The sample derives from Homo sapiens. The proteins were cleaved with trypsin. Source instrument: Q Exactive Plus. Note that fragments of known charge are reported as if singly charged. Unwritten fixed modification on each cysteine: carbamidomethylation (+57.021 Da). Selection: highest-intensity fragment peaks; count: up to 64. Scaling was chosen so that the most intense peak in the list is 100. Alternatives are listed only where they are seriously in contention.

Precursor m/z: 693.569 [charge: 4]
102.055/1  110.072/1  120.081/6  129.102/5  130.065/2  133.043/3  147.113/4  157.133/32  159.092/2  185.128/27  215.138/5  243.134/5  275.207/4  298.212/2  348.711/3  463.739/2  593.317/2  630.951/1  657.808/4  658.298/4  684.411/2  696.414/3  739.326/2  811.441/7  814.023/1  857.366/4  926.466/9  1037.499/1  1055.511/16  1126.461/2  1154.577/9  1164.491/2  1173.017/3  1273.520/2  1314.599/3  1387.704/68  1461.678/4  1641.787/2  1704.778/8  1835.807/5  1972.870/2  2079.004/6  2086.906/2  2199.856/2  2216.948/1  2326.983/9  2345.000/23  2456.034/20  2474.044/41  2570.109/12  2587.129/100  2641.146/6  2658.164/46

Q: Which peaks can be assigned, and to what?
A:
147.113	y_1 +K
275.207	y_2 +K
696.414	y_6
348.711	y_6 2+
811.441	y_7 +D
926.466	y_8 +D
463.739	y_8 2+
1055.511	y_9 +E
1154.577	y_10 +V
1314.599	y_11 +C
657.808	y_11 2+
1461.678	y_12 +F
1704.778	y_14 +GW
1835.807	y_15 +M
1972.870	y_16 +H
658.298	y_16 3+
2086.906	y_17 +N
739.326	y_18 3+ +E
2345.000	y_19 +E
2474.044	y_20 +E
2587.129	y_21 +L
2658.164	y_22 +A
185.128	b_2 +LA
298.212	b_3 +L
129.102	y_1-H2O
1037.499	y_9-H2O
2326.983	y_19-H2O
1164.491	y_19-NH3 2+
2456.034	y_20-H2O
2570.109	y_21-NH3
2641.146	y_22-NH3
157.133	a_2
215.138	internal LE-CO
243.134	internal LE
102.055	imm E
110.072	imm H
120.081	imm F
133.043	imm C(cam)
159.092	imm W

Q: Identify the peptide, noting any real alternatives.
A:
* LALEEENHMGWFCVEDDGNHIKK, probability 99%

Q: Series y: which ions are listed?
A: y1, y2, y6, y7, y8, y9, y10, y11, y12, y14, y15, y16, y17, y18, y19, y20, y21 and y22.

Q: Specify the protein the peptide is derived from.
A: Rho guanine nucleotide exchange factor 10 (ARHGEF10, O15013), residues 852 to 874.